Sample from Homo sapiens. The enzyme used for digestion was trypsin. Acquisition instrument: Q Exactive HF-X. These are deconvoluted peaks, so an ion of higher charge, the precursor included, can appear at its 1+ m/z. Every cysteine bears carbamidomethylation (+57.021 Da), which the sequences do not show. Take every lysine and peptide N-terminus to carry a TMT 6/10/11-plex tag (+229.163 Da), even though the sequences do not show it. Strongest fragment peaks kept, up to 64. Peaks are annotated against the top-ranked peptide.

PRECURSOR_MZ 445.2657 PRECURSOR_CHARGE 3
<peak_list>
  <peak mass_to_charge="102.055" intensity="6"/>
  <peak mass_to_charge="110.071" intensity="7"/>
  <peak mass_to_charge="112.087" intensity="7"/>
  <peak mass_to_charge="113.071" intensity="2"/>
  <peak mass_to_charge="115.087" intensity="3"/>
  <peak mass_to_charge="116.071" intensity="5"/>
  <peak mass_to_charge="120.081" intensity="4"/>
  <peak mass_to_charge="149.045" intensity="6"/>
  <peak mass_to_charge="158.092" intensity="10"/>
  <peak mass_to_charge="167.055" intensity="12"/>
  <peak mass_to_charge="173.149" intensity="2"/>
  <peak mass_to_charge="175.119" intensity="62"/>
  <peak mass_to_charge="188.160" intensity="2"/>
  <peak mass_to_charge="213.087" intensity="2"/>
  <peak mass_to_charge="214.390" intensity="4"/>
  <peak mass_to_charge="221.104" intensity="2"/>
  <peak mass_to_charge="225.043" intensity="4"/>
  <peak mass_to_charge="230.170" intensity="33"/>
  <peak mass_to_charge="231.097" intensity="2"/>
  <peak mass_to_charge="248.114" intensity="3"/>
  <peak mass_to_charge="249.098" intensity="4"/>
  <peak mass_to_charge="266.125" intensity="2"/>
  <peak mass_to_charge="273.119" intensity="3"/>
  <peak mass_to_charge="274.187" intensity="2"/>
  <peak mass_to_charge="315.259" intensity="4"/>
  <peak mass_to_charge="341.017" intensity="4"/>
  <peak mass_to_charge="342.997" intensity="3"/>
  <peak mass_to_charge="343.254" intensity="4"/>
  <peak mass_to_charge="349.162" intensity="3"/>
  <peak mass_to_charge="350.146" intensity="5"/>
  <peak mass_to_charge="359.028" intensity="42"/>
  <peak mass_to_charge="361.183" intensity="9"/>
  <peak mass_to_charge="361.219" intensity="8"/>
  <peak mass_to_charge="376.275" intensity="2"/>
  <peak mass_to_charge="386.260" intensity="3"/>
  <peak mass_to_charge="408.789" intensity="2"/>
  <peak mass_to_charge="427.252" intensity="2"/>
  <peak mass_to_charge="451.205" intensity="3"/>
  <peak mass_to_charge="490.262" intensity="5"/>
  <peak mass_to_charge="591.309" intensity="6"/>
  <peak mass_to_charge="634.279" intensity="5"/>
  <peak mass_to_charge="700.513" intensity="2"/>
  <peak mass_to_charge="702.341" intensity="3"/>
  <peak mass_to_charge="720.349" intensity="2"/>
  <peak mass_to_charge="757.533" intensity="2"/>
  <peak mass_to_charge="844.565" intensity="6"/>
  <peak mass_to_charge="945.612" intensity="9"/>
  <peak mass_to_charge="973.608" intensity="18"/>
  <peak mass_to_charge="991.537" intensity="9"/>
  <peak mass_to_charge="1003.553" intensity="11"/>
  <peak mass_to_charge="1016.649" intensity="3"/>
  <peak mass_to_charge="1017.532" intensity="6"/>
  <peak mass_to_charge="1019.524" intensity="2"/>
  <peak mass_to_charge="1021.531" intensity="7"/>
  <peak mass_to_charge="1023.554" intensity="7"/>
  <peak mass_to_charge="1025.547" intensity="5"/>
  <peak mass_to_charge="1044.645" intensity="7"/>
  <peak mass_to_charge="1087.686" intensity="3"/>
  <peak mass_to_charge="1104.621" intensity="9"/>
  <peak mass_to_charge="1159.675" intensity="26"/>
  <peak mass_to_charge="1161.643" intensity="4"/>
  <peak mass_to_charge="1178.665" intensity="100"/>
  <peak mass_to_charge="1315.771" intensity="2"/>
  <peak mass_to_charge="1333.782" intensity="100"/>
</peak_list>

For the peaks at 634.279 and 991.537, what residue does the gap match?
Subtraction gives 357.258, which matches the residue mass of lysine (K) with a TMT 6/10/11-plex tag (357.258).

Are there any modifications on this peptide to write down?
None to report.

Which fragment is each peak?
175.119 [y1 +R]; 361.183 [y3 +AD]; 634.279 [y6 +GSE]; 991.537 [y7 +K]; 343.254 [b1 +I]; 700.513 [b2 +K]; 757.533 [b3 +G]; 844.565 [b4 +S]; 973.608 [b5 +E]; 1044.645 [b6 +A]; 1159.675 [b7 +D]; 158.092 [y1-NH3]; 273.119 [y2-NH3]; 315.259 [a1]; 945.612 [a5]; 1016.649 [a6]; 1333.782 [prec]; 102.055 [imm E]; 112.087 [imm R-NH3]; 230.170 [intact tag]

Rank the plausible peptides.
IKGSEADR
Certainty: 0.99
Also possible: none in contention

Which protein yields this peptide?
Methionine--tRNA ligase, cytoplasmic (MARS1, P56192), residues 728 to 735.

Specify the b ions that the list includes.
b1, b2, b3, b4, b5, b6 and b7.

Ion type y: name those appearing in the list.
y1, y3, y6 and y7.

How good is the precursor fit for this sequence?
That is an error of -1.1 ppm, since the calculated m/z is 445.2662.